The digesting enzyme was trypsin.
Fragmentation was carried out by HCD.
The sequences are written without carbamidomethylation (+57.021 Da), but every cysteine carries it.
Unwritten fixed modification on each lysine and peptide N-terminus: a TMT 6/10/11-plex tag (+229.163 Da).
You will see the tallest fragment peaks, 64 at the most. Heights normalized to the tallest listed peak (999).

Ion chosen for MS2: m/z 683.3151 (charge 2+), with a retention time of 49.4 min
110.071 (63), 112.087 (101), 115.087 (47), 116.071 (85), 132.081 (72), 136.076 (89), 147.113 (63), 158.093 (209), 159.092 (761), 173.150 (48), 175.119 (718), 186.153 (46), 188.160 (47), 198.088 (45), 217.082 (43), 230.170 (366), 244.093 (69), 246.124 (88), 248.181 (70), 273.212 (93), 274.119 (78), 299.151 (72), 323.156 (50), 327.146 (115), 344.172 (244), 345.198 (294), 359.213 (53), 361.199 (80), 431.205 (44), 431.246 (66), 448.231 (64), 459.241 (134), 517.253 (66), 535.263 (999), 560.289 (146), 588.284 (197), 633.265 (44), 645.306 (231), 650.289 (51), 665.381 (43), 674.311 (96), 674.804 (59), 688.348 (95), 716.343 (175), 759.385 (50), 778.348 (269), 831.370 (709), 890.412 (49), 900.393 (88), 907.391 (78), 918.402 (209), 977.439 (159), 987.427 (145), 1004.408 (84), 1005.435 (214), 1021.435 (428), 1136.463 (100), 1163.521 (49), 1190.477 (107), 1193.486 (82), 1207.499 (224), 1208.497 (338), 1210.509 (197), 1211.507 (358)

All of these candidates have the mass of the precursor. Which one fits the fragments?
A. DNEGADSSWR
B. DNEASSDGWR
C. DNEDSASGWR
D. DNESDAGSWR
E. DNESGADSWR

The answer is DNEGADSSWR, option A.

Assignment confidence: 99%
Ions assigned: 175.12 = y1, 361.20 = y2, 448.23 = y3, 535.26 = y4, 650.29 = y5, 778.35 = y7, 907.39 = y8, 1021.44 = y9, 345.20 = b1, 459.24 = b2, 588.28 = b3, 645.31 = b4, 716.34 = b5, 831.37 = b6, 918.40 = b7, 1005.44 = b8, 158.09 = y1-NH3, 344.17 = y2-NH3, 431.21 = y3-NH3, 517.25 = y4-H2O, 633.27 = y5-NH3, 1004.41 = y9-NH3, 900.39 = b7-H2O, 987.43 = b8-H2O, 431.25 = a2, 560.29 = a3, 688.35 = a5, 890.41 = a7, 977.44 = a8, 674.31 = parent-H2O 2+, 674.80 = parent-NH3 2+, 244.09 = internal NE, 246.12 = internal SW-CO, 274.12 = internal SW, 112.09 = imm R-NH3, 159.09 = imm W, 230.17 = whole tag